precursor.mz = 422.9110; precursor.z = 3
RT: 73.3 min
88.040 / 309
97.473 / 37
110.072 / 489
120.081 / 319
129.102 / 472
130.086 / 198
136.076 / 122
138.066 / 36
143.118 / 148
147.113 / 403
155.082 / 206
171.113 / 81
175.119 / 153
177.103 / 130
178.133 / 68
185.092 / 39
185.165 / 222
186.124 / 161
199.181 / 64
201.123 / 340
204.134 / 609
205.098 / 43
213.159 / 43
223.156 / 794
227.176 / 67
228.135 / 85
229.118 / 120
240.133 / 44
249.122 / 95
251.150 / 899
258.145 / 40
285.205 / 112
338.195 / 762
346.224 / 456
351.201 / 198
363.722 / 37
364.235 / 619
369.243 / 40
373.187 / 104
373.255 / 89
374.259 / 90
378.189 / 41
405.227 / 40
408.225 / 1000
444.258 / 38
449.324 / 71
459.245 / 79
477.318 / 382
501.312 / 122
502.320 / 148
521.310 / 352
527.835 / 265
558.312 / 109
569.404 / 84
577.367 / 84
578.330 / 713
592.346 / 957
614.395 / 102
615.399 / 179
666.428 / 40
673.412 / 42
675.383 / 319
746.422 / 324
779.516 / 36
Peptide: HILLDPGIGFGK (very high)
Modified residues: none; Calculated mass: 1265.7132 Da; Precursor mass error: -1.6 ppm; Cleavages seen: 10 of 11; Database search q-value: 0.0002; Protein: Dihydropteroate synthase (folP, A0ABX6EG24); Location: 184-195; Residues whose order the peaks leave open: H1-I2
Ions assigned: 408.23 is y4, 592.35 is b5, 251.15 is b2, 223.16 is a2, 338.20 is y7++, 578.33 is y6, 364.24 is b3, 204.13 is y2, 110.07 is imm H, 129.10 is y1-H2O, 346.22 is b3-H2O, 147.11 is y1, 477.32 is b4, 521.31 is y5, 201.12 is internal LD-CO, 746.42 is b7, 120.08 is imm F, 675.38 is y7, 88.04 is imm D, 155.08 is internal PG, 130.09 is y1-NH3, 351.20 is y3, 186.12 is y2-H2O, 143.12 is internal GI-CO, 177.10 is internal GF-CO, 229.12 is internal LD, 228.14 is internal GIG, 171.11 is internal GI, 449.32 is a4, 227.18 is internal IL, 199.18 is internal IL-CO, 205.10 is internal GF

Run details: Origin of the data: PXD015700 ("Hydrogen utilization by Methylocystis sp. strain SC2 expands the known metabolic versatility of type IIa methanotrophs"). The biological source of the sample is Methylocystis hydrogenophila. Experimental condition: strain: SC2; material: cells. Digestion of the proteins employed trypsin. Instrument | Q Exactive.